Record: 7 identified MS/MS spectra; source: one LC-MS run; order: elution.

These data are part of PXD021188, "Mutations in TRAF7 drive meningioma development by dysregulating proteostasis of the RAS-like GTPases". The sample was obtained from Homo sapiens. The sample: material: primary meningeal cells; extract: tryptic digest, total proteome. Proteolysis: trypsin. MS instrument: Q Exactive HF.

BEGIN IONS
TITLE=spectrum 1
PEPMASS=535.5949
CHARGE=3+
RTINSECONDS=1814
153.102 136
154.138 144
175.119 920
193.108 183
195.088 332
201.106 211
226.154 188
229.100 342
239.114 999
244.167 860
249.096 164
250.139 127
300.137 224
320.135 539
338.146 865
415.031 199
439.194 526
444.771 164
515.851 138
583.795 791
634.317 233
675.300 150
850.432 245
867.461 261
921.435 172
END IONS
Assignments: 175.119: y1, 201.106: int PM-CO, 229.100: int PM, 239.114: int HT, 300.137: int PMA, 320.135: b3-H2O, 338.146: b3, 439.194: b4, 583.795: y11++, 634.317: y12++, 850.432: y8-NH3, 867.461: y8
Potential peptides:
#1 AEHTPMAPGGSTHRR | 90%

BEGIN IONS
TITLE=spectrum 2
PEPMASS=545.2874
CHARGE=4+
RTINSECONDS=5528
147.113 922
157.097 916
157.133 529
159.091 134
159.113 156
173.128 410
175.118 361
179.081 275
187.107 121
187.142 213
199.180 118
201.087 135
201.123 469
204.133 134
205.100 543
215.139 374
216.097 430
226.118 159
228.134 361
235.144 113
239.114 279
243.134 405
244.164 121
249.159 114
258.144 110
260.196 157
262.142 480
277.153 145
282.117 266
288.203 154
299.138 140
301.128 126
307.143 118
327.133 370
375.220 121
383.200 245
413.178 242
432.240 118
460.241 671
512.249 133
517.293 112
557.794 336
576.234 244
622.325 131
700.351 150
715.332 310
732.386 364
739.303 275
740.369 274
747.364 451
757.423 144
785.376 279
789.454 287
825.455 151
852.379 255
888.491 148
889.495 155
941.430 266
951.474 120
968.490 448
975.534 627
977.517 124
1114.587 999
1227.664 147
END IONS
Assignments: 147.113: y1, 159.113: a2, 187.107: b2, 262.142: y2, 375.220: y3, 383.200: int PER, 413.178: int SSTH, 512.249: b5, 557.794: y9++, 732.386: y6, 740.369: int PERPPY, 888.491: y7, 889.495: y7 M+1, 951.474: b8, 1114.587: y9, 1227.664: y10
Potential peptides:
#1 VSSTHYYLLPERPPYLDK | 99%

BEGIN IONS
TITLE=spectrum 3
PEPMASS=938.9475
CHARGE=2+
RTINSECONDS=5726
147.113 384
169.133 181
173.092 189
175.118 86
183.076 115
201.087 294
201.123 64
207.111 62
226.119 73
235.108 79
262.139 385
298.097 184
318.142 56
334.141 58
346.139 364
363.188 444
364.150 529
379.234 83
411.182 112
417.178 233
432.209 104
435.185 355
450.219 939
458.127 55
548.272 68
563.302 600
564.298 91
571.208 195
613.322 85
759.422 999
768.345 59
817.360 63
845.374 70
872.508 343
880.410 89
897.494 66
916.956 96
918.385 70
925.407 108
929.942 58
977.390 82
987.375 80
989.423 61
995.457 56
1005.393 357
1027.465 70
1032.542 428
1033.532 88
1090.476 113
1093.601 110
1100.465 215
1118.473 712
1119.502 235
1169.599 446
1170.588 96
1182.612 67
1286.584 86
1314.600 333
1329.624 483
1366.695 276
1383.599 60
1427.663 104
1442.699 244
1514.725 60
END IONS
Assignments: 147.113: y1, 173.092: a2, 183.076: b2-H2O, 201.087: b2, 201.123: int LS, 207.111: int AY-CO, 235.108: int AY, 262.139: y2, 298.097: int C(cam)H, 346.139: b3-H2O, 363.188: y3, 364.150: b3, 411.182: int LC(cam)H, 417.178: b4-H2O, 432.209: y4-H2O, 435.185: b4, 450.219: y4, 458.127: int C(cam)HC(cam), 548.272: b5, 563.302: y5, 571.208: int LC(cam)HC(cam), 613.322: int PVLSTD, 759.422: y7, 872.508: y8, 929.942: prec-H2O++, 977.390: a8, 987.375: b8-H2O, 1005.393: b8, 1032.542: y9, 1090.476: a9, 1100.465: b9-H2O, 1118.473: b9, 1169.599: y10, 1314.600: b11, 1329.624: y11, 1427.663: b12, 1442.699: y12, 1514.725: b13
Potential peptides:
#1 EAYALC(cam)HC(cam)LPVLSTDK | 99%

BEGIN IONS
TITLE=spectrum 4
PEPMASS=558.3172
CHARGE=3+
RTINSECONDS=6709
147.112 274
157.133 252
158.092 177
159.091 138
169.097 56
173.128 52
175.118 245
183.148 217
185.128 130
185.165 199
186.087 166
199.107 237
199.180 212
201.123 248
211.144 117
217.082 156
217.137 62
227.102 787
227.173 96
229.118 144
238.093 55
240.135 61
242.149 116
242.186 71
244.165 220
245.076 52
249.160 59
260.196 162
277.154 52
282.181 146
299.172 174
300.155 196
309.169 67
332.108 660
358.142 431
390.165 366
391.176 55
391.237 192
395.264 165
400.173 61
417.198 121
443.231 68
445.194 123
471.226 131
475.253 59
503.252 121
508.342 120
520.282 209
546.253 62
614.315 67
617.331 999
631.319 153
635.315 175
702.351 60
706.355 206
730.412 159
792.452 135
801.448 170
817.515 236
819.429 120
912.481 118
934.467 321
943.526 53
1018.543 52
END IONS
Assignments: 147.112: y1, 242.186: b2, 260.196: y2, 282.181: int ALP, 309.169: y5++, 358.142: int PEM, 390.165: int PEY, 391.237: y3, 471.226: int LPEM, 503.252: y4-NH3, 520.282: y4, 614.315: b5-NH3, 617.331: y5, 730.412: y6, 801.448: y7, 912.481: y8-NH3, 943.526: b8
Potential peptides:
#1 LKPEYLQALPEMLK | 99%

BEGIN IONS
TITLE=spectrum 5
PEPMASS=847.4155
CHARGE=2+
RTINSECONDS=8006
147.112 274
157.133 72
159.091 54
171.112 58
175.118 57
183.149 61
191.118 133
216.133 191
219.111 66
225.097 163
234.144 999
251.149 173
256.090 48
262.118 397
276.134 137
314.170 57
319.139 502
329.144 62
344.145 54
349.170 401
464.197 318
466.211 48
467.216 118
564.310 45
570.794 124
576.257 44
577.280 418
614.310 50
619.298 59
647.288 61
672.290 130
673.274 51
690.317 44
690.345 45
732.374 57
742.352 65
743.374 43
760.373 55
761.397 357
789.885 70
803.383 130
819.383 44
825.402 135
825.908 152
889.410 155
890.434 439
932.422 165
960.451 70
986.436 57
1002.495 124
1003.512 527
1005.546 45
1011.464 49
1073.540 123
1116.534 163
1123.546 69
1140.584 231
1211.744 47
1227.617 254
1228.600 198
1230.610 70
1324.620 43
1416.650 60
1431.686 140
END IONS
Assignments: 147.112: y1, 216.133: y2-H2O, 234.144: y2, 276.134: b3, 344.145: int IDD, 349.170: y3, 464.197: y4, 577.280: y5
Potential peptides:
#1 GFAFVYFERIDDSK | 90%

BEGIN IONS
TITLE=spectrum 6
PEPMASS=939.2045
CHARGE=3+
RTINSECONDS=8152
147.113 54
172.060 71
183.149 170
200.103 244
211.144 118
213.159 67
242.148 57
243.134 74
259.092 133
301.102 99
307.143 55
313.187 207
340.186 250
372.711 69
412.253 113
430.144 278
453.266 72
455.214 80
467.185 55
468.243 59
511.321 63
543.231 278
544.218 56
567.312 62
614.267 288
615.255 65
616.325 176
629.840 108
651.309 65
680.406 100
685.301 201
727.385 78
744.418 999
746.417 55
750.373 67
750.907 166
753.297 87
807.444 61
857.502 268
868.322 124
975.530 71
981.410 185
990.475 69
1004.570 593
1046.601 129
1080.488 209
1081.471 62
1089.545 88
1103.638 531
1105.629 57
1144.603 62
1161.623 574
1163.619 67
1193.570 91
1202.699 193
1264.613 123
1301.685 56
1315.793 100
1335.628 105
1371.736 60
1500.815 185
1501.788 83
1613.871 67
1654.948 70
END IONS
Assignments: 147.113: y1, 183.149: int PI-CO, 200.103: b2, 211.144: int PI, 213.159: int LV, 242.148: int QL, 243.134: int IE, 313.187: b3, 340.186: int PIE, 372.711: y6++, 412.253: b4, 453.266: int PIEL, 455.214: int DPIE, 467.185: int HDVD, 511.321: b5, 629.840: b12++, 727.385: y6-NH3, 744.418: y6, 750.907: b14++, 807.444: b15++, 857.502: y7, 1004.570: y8, 1046.601: b10, 1103.638: y9, 1144.603: b11-NH3, 1161.623: b11, 1202.699: y10, 1315.793: y11, 1500.815: b14, 1613.871: b15, 1654.948: y14
Potential peptides:
#1 AQLVVIAHDVDPIELVVFLPALC(cam)RK | 99%

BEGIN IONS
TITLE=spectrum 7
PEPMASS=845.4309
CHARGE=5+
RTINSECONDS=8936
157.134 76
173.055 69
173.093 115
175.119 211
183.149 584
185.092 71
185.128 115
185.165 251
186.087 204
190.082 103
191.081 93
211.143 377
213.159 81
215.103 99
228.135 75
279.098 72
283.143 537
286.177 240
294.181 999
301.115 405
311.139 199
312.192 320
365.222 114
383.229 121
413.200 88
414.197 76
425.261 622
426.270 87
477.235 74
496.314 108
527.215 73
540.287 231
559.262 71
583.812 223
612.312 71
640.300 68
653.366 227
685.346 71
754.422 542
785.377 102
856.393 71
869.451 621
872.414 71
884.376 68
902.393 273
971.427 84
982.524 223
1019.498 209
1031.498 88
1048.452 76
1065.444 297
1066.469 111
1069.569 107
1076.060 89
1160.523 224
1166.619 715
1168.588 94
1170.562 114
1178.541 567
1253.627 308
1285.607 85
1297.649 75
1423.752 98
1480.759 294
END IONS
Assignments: 157.134: int AL-CO, 173.055: int DG, 173.093: int TA, 175.119: y1, 183.149: int LP-CO, 185.092: int SP, 185.128: int AL, 185.165: int LV-CO, 186.087: int GQ, 211.143: int LP, 213.159: int LV, 215.103: int VD, 228.135: int GGL, 279.098: int DY, 283.143: a2, 286.177: int LTA, 294.181: int PLT-H2O, 301.115: int DGQ, 311.139: b2, 312.192: int PLT, 383.229: int PLTA, 413.200: int PSID, 414.197: int DGQI, 425.261: y3, 477.235: int FTDL, 496.314: int PLTAL, 527.215: b4, 540.287: y4, 583.812: y10++, 640.300: b5, 653.366: y5, 754.422: y6, 869.451: y7, 884.376: b7-H2O, 902.393: b7, 982.524: y8, 1019.498: y18++, 1065.444: b8, 1069.569: y9, 1076.060: y19++, 1160.523: b9-H2O, 1166.619: y10, 1168.588: y21++, 1178.541: b9, 1253.627: y11, 1423.752: y13, 1480.759: y14
Potential peptides:
#1 YFTDLFDYLPLTALVDGQIFC(cam)LHGGLSPSIDTLDHIR | 99%